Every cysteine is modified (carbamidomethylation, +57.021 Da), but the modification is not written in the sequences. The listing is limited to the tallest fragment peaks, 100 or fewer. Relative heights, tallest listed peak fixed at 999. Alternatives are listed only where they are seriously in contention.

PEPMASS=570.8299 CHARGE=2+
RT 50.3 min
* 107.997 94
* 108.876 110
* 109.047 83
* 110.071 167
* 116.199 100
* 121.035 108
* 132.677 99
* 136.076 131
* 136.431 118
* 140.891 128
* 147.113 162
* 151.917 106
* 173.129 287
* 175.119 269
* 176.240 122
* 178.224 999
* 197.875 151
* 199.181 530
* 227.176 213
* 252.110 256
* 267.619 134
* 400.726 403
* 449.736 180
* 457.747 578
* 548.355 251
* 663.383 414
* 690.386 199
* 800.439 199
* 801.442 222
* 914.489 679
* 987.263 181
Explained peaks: 110.071 imm(H) | 175.119 y1+ | 199.181 a2+ | 227.176 b2+ | 252.110 internal-NH | 400.726 y6++ | 457.747 y7++ | 548.355 y4+ | 663.383 y5+ | 800.439 y6+ | 914.489 y7+
ID: IINHDFLLR (confident)
Mods: none; Chemical formula: C53H85N15O13; Mass error: +0.1 ppm; Explained intensity: 52%; Bond coverage: 5 of 8; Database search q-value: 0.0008; Organism: Plasmodium berghei; Residues the ladder does not order: F6-L8

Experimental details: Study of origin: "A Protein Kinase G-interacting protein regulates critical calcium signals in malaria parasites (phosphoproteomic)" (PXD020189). The sample originates from Plasmodium berghei ANKA. Proteins separated by SDS-PAGE, 180-220 kDa band excised, in-gel trypsin digestion, TiO2 then Fe-NTA phosphopeptide enrichment; nanoLC C18 90 min gradient, Orbitrap Fusion Lumos DDA with HCD. Recorded for this sample: strain: ANKA. The enzyme used for digestion was trypsin. The instrument was Orbitrap Fusion Lumos.